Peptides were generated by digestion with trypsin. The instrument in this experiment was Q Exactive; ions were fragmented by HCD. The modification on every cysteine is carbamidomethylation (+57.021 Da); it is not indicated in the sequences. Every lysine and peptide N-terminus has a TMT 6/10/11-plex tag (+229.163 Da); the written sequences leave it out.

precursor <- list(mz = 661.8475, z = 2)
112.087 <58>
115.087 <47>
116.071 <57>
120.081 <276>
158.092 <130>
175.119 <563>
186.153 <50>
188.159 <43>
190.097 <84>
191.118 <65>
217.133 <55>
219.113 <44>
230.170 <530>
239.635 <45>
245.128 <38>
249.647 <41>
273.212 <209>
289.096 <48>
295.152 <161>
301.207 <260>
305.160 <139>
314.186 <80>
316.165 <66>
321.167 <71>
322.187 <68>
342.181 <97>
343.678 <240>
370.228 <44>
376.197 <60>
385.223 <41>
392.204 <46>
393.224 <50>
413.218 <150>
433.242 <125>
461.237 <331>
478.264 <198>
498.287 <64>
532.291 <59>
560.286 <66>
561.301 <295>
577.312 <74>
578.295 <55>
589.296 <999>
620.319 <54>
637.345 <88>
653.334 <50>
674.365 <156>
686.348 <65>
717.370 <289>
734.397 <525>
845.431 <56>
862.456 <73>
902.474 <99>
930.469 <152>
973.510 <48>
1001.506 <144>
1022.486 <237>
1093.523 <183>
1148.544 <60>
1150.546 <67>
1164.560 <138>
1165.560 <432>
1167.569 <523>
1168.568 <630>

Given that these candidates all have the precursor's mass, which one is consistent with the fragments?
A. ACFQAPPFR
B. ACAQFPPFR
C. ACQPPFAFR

Option C.

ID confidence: 0.99
Peak identities: 175.119 is y1 +R, 322.187 is y2 +F, 393.224 is y3 +A, 637.345 is y5 +PF, 734.397 is y6 +P, 862.456 is y7 +Q, 1022.486 is y8 +C, 301.207 is b1 +A, 461.237 is b2 +C, 589.296 is b3 +Q, 686.348 is b4 +P, 930.469 is b6 +PF, 1001.506 is b7 +A, 158.092 is y1-NH3, 305.160 is y2-NH3, 376.197 is y3-NH3, 620.319 is y5-NH3, 717.370 is y6-NH3, 845.431 is y7-NH3, 273.212 is a1, 433.242 is a2, 561.301 is a3, 902.474 is a6, 973.510 is a7, 653.334 is parent-NH3++, 191.118 is int(FA-CO), 217.133 is int(PF-CO), 219.113 is int(FA), 245.128 is int(PF), 289.096 is int(CQ), 316.165 is int(PFA), 342.181 is int(PPF), 413.218 is int(PPFA), 560.286 is int(PPFAF), 112.087 is immonium R-NH3, 120.081 is immonium F, 230.170 is intact tag